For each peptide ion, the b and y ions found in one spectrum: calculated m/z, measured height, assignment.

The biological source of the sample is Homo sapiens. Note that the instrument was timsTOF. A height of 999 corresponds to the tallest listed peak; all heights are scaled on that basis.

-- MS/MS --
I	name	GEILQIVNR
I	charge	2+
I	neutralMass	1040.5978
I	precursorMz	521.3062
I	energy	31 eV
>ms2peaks
m/z:289.162 | abundance:108 | annotation:y2
m/z:300.155 | abundance:181 | annotation:b3
m/z:388.230 | abundance:339 | annotation:y3
m/z:413.239 | abundance:118 | annotation:b4
m/z:501.314 | abundance:198 | annotation:y4
m/z:541.298 | abundance:99 | annotation:b5
m/z:629.373 | abundance:999 | annotation:y5
m/z:742.457 | abundance:719 | annotation:y6
m/z:855.541 | abundance:152 | annotation:y7

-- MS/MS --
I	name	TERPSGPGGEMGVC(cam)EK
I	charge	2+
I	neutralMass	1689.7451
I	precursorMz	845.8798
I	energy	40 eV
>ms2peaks
m/z:276.155 | abundance:302 | annotation:y2
m/z:436.186 | abundance:360 | annotation:y3
m/z:535.254 | abundance:128 | annotation:y4
m/z:592.276 | abundance:651 | annotation:y5
m/z:628.305 | abundance:604 | annotation:b6
m/z:968.443 | abundance:325 | annotation:b10
m/z:1063.455 | abundance:430 | annotation:y10
m/z:1099.484 | abundance:732 | annotation:b11
m/z:1156.505 | abundance:999 | annotation:b12
m/z:1255.574 | abundance:685 | annotation:b13
m/z:1544.647 | abundance:662 | annotation:b15

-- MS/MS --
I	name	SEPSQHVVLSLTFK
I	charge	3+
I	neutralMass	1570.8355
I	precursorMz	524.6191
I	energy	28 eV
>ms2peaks
m/z:294.181 | abundance:999 | annotation:y2
m/z:395.229 | abundance:449 | annotation:y3
m/z:522.316 | abundance:630 | annotation:y9²⁺
m/z:595.345 | abundance:154 | annotation:y5
m/z:629.861 | abundance:382 | annotation:y11²⁺
m/z:678.388 | abundance:449 | annotation:y12²⁺
m/z:708.429 | abundance:309 | annotation:y6
m/z:807.497 | abundance:302 | annotation:y7
m/z:906.566 | abundance:261 | annotation:y8

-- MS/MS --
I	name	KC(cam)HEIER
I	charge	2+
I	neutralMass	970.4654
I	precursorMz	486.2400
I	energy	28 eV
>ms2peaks
m/z:289.133 | abundance:660 | annotation:b2
m/z:546.288 | abundance:999 | annotation:y4
m/z:555.234 | abundance:258 | annotation:b4
m/z:668.318 | abundance:253 | annotation:b5
m/z:683.347 | abundance:755 | annotation:y5
m/z:797.361 | abundance:235 | annotation:b6
m/z:843.378 | abundance:307 | annotation:y6

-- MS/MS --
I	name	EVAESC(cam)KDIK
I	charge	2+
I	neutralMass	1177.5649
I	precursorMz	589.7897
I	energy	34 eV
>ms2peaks
m/z:229.118 | abundance:915 | annotation:b2
m/z:260.197 | abundance:985 | annotation:y2
m/z:663.349 | abundance:605 | annotation:y5
m/z:750.381 | abundance:985 | annotation:y6
m/z:804.356 | abundance:774 | annotation:b7
m/z:879.424 | abundance:999 | annotation:y7
m/z:919.383 | abundance:732 | annotation:b8
m/z:950.461 | abundance:577 | annotation:y8

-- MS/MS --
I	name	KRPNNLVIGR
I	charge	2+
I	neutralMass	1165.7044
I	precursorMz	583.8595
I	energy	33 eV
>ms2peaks
m/z:285.203 | abundance:279 | annotation:b2
m/z:345.224 | abundance:402 | annotation:y3
m/z:444.293 | abundance:199 | annotation:y4
m/z:610.342 | abundance:237 | annotation:b5
m/z:671.420 | abundance:233 | annotation:y6
m/z:723.426 | abundance:292 | annotation:b6
m/z:785.463 | abundance:182 | annotation:y7
m/z:822.494 | abundance:186 | annotation:b7
m/z:882.516 | abundance:999 | annotation:y8
m/z:992.600 | abundance:390 | annotation:b9